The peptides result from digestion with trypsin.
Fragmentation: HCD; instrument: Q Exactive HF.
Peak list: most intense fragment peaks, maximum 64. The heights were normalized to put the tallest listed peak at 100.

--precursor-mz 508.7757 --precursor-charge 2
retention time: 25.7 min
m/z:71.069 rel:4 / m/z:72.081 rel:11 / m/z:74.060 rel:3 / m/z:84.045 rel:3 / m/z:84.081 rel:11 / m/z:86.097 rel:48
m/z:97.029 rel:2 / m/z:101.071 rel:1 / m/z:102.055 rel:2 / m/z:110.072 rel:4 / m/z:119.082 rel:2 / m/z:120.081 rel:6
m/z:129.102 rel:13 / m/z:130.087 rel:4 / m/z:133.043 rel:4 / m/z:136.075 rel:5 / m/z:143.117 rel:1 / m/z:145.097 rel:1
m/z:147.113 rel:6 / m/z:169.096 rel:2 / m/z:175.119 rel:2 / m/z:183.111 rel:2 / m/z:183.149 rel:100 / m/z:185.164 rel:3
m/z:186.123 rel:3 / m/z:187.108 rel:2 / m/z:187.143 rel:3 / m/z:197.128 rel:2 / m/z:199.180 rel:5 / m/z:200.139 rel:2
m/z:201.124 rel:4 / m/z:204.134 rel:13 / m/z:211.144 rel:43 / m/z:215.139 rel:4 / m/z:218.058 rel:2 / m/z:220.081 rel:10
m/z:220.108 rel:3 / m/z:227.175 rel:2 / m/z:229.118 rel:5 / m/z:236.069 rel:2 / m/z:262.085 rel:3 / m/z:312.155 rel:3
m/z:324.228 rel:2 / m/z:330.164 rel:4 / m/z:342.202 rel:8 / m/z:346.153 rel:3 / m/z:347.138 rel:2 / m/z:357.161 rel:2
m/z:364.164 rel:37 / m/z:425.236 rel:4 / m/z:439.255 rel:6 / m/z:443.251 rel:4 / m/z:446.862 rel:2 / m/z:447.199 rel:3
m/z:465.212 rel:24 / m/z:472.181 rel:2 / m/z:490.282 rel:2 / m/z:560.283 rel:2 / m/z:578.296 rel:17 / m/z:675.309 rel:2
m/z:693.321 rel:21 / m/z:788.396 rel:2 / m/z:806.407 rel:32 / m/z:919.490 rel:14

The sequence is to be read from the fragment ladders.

The precursor ion at m/z 508.7757 carries charge 2+, so its neutral mass is 1015.537 Da.

From a start of water plus a proton (19.018), the y ions read from the C-terminal end:
y1 147.113: +128.095 = K
y2 204.134: +57.021 = G
y3 364.164: +160.030 = C(+57.02)
y4 465.212: +101.048 = T
y5 578.296: +113.084 = L/I
y6 693.321: +115.025 = D
y7 806.407: +113.086 = L/I
y8 919.490: +113.083 = L/I
Taking the last y ion from MH+ leaves 97.05 = P

Take a proton (1.007) as the start and read the b series from the N-terminus:
b2 211.144: +210.137 = a gap, perhaps L/I + P
b3 324.228: +113.084 = L/I
b4 439.255: +115.027 = D

With a calculated mass of 1015.537 Da, PLLDLTC(cam)GK is the matched peptide. Note that the steps do not separate L from I.

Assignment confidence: 0.99
Annotated peaks: a2 = 183.149, L/I immonium = 86.097, b2 = 211.144, y3 = 364.164, y7 = 806.407, y4 = 465.212, y6 = 693.321, y5 = 578.296, y8 = 919.490, y2 = 204.134, y1-H2O = 129.102, K-NH3 immonium = 84.081, int. LLD = 342.202, y1 = 147.113, b4 = 439.255, int. LD = 229.118, int. LL-CO = 199.180, int. LDLT = 443.251, int. LT = 215.139, C(cam) immonium = 133.043, int. LD-CO = 201.124, y1-NH3 = 130.087, int. DLT = 330.164, int. DLT-H2O = 312.155, y3-H2O = 346.153, int. TC(cam) = 262.085, int. LT-CO = 187.143, y4-H2O = 447.199, y2-H2O = 186.123, T immonium = 74.060, y2-NH3 = 187.108, b3 = 324.228, y3-NH3 = 347.138, y6-H2O = 675.309, int. LL = 227.175, int. LT-H2O = 197.128, y5-H2O = 560.283, y7-H2O = 788.396, int. C(cam)G = 218.058